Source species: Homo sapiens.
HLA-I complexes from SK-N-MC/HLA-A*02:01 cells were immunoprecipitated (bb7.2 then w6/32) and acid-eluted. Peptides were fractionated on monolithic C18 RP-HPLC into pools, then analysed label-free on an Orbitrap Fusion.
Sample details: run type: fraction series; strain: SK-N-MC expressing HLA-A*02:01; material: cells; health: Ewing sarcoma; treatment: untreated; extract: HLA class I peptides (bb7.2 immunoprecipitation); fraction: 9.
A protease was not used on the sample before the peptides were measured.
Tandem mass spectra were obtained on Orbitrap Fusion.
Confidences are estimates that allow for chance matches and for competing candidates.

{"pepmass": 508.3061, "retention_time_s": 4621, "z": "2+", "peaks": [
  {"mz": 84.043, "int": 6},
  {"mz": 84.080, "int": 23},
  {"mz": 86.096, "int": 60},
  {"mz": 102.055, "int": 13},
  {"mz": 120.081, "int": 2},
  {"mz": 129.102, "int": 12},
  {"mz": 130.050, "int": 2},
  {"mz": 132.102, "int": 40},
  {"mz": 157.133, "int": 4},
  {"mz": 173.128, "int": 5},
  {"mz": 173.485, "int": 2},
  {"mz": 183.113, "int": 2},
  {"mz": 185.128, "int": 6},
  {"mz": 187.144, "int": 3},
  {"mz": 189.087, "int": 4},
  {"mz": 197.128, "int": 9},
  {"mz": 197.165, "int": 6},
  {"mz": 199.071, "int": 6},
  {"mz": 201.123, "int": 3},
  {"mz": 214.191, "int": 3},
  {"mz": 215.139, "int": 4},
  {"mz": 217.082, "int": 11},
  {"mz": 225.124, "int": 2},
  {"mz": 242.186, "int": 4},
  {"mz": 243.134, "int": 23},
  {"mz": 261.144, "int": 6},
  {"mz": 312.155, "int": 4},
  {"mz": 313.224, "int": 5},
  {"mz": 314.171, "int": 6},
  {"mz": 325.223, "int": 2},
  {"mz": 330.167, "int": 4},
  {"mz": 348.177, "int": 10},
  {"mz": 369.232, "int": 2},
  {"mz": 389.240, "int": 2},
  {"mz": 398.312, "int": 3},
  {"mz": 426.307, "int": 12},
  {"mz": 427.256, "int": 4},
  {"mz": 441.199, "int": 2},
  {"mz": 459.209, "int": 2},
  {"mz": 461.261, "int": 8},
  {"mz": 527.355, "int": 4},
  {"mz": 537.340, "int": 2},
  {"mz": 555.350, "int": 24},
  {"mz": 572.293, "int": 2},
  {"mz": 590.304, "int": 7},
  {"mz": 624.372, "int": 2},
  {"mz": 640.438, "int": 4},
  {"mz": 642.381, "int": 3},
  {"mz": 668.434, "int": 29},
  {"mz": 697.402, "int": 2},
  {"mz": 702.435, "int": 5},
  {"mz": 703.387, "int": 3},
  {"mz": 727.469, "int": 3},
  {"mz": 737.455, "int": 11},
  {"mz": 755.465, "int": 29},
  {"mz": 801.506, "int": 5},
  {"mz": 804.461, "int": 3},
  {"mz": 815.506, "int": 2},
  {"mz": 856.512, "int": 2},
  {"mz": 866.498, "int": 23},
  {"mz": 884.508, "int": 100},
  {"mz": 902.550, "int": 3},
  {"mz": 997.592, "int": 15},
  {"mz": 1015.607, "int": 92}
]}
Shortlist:
  KIALELSEL (prob. 99%)
Modifications: none
Elemental formula: C46H82N10O15
Calculated mass: 1014.5961 Da
Mass error: +1.5 ppm
Matched intensity: 86%
Cleavages seen: 7 of 8
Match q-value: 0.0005
Protein match: 1-phosphatidylinositol 4,5-bisphosphate phosphodiesterase gamma-1 (PLCG1, P19174)
Residues whose order the peaks leave open: K1-I2
Fragment annotation: 84.080 (Imm-K-NH3) | 86.096 (Imm-L/I) | 102.055 (Imm-E) | 132.102 (y1) | 157.133 (internal IA-CO) | 173.128 (internal LS-CO) | 183.113 (internal LS-H2O) | 185.128 (internal IA) | 189.087 (internal SE-CO) | 199.071 (internal SE-H2O) | 201.123 (internal LS) | 214.191 (a2) | 217.082 (internal SE) | 242.186 (b2) | 243.134 (y2-H2O) | 261.144 (y2) | 313.224 (b3) | 314.171 (internal ALE) | 330.167 (y3-H2O) | 348.177 (y3) | 369.232 (b7-H2O^2+) | 398.312 (a4) | 426.307 (b4) | 427.256 (internal IALE) | 459.209 (internal ELSE) | 461.261 (y4) | 527.355 (a5) | 537.340 (b5-H2O) | 555.350 (b5) | 572.293 (y5-H2O) | 590.304 (y5) | 640.438 (a6) | 668.434 (b6) | 703.387 (y6) | 727.469 (a7) | 737.455 (b7-H2O) | 755.465 (b7) | 856.512 (a8) | 866.498 (b8-H2O) | 884.508 (b8) | 1015.607 (parent)